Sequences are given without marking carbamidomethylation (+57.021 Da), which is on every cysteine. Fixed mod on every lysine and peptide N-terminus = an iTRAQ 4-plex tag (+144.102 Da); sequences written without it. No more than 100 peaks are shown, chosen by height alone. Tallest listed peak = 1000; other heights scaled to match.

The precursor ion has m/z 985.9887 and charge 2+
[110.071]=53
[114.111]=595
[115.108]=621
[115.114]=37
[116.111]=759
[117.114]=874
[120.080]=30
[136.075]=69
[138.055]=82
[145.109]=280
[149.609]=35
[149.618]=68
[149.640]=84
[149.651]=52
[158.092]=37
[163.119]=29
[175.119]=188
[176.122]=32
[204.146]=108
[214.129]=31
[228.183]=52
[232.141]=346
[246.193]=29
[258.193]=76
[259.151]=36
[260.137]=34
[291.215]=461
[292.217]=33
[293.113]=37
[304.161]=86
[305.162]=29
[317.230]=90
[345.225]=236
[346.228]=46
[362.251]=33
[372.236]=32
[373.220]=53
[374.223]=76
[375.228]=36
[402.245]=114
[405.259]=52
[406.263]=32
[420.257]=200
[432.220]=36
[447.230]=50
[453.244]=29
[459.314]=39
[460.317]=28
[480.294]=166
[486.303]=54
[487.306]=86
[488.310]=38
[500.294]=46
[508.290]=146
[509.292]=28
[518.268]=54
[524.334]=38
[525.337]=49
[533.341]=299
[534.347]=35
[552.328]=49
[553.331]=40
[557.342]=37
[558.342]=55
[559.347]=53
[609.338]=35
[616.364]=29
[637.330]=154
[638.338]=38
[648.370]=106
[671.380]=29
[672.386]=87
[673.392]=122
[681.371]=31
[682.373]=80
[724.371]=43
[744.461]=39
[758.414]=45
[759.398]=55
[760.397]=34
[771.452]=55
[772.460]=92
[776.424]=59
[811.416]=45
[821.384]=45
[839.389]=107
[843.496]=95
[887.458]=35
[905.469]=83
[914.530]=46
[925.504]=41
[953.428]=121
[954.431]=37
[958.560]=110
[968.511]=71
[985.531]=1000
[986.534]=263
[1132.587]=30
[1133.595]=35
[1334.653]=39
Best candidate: SLYESDNLEQDLEK (99%)
Molecular formula: C79[13C]6H135N19[15N]2O32 | Share of listed intensity explained: 60% | Backbone bonds with an ion: 12 of 13 | From protein: Angiotensin-converting enzyme (Ace, P09470) | Position in protein: 832-845 | Organism: Mus musculus | Order taken from the database: S5-D6
Fragment annotation: 114.111: reporter ion | 115.108: reporter ion | 115.114: reporter ion | 116.111: reporter ion | 117.114: reporter ion | 136.075: imm. Y | 145.109: cleaved tag | 204.146: a1 | 232.141: b1 | 291.215: y1 | 292.217: y1 isotope | 293.113: YE internal | 317.230: a2 | 345.225: b2 | 346.228: b2 isotope | 402.245: y2-H2O | 420.257: y2 | 480.294: a3 | 508.290: b3 | 509.292: b3 isotope | 533.341: y3 | 534.347: y3 isotope | 609.338: a4 | 637.330: b4 | 638.338: b4 isotope | 648.370: y4 | 758.414: y5-H2O | 759.398: y5-NH3 | 760.397: y5-NH3 isotope | 776.424: y5 | 821.384: b6-H2O | 839.389: b6 | 887.458: y6-H2O | 905.469: y6 | 953.428: b7 | 954.431: b7 isotope | 1132.587: y8 | 1133.595: y8 isotope | 1334.653: y10

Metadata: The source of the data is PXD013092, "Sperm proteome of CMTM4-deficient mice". Taxon: Mus musculus. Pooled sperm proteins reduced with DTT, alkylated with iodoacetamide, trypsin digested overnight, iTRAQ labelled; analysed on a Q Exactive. The sample: material: sperm; itraq mix: Cmtm4 knockout and wild type. Enzymatic digestion was performed using trypsin. Recorded on Q Exactive.